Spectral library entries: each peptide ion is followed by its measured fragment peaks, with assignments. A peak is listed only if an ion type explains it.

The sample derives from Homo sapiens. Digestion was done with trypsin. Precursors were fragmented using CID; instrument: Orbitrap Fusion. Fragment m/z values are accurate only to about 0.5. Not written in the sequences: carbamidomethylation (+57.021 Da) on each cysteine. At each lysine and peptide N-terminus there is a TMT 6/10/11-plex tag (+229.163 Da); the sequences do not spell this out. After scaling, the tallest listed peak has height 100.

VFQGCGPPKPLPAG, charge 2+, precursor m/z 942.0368
<peaks>
329.2 / 3.83 <b1>
476.3 / 4.15 <b2>
586.2 / 5.41 <b3-18>
604.3 / 6.18 <b3>
661.4 / 3.40 <b4>
715.3 / 48.46 <b9(2+)>
820.5 / 100.00 <b11(2+)>
878.2 / 13.04 <b6>
890.4 / 8.92 <y7-18>
904.4 / 25.71 <b13(2+)>
1005.3 / 9.69 <y8>
1006.3 / 4.74 <y8 13C>
1062.3 / 8.06 <y9>
1279.5 / 8.81 <y11>
1407.7 / 3.64 <y12>
1429.7 / 10.02 <b9>
1554.9 / 8.21 <y13>
</peaks>
Confidence: 0.99